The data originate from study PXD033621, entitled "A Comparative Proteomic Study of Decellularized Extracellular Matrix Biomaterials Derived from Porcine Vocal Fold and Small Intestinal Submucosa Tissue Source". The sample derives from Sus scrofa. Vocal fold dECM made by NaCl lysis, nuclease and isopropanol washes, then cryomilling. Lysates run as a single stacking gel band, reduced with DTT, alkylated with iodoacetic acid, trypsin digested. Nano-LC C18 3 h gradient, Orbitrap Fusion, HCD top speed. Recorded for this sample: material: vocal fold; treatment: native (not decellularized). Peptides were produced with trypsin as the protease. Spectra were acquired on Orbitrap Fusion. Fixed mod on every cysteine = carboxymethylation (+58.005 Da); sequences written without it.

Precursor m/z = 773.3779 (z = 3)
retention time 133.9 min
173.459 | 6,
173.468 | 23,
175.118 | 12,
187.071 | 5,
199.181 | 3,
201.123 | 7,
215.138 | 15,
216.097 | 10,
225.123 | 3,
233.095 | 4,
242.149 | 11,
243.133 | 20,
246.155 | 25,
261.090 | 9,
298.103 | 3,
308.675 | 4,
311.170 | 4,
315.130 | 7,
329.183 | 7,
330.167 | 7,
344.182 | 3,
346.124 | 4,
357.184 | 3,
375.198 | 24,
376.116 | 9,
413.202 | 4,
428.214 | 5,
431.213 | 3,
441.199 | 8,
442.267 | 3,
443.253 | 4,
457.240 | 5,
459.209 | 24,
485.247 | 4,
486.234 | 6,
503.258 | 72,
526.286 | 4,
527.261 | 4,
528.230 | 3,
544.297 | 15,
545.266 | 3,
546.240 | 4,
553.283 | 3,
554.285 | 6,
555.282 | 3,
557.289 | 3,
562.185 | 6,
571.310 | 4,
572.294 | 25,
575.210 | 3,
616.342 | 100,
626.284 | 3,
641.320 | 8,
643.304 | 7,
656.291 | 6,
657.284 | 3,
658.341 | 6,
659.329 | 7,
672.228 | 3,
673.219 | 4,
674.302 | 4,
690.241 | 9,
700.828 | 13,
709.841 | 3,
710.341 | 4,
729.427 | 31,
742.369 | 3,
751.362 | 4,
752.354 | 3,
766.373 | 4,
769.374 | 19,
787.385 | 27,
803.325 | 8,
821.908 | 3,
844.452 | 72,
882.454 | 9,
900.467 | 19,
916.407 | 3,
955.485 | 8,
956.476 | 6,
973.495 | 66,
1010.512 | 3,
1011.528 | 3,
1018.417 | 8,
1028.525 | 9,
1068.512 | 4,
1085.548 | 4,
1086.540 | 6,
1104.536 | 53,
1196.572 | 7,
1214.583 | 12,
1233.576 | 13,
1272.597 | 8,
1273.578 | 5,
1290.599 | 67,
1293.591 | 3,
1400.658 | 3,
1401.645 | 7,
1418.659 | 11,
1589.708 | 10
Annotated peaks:
175.118	y1 +R
246.155	y2 +A
375.198	y3 +E
503.258	y4 +Q
616.342	y5 +I
308.675	y5^2
729.427	y6 +I
844.452	y7 +D
973.495	y8 +E
1104.536	y9 +M
1233.576	y10 +E
1290.599	y11 +G
1418.659	y12 +Q
766.373	y13^2 +I
243.133	b2 +LE
344.182	b3 +T
459.209	b4 +D
572.294	b5 +I
659.329	b6 +S
787.385	b7 +Q
900.467	b8 +I
1028.525	b9 +Q
1085.548	b10 +G
1214.583	b11 +E
1589.708	b14 +MED
357.184	y3-18
485.247	y4-18
486.234	y4-17
955.485	y8-18
956.476	y8-17
1272.597	y11-18
1273.578	y11-17
1400.658	y12-18
1401.645	y12-17
700.828	y12-18^2
225.123	b2-18
441.199	b4-18
554.285	b5-18
641.320	b6-18
769.374	b7-18
882.454	b8-18
1010.512	b9-18
1068.512	b10-17
1196.572	b11-18
215.138	a2
431.213	a4
544.297	a5
187.071	internal-GE
201.123	internal-IS
216.097	internal-SQ
233.095	internal-EM-28
242.149	internal-QI
261.090	internal-EM
311.170	internal-ISQ-18
315.130	internal-QGE
329.183	internal-ISQ
330.167	internal-TDI
346.124	internal-ETD
376.116	internal-MED
428.214	internal-IQGE
442.267	internal-ISQI
457.240	internal-SQIQ
Potential peptides:
- LETDISQIQGEMEDIIQEAR (firm)
Elemental formula: C96H160N26O38S | Calculated mass: 2317.1108 Da | Precursor error: +0.5 ppm | Share of listed intensity explained: 85% | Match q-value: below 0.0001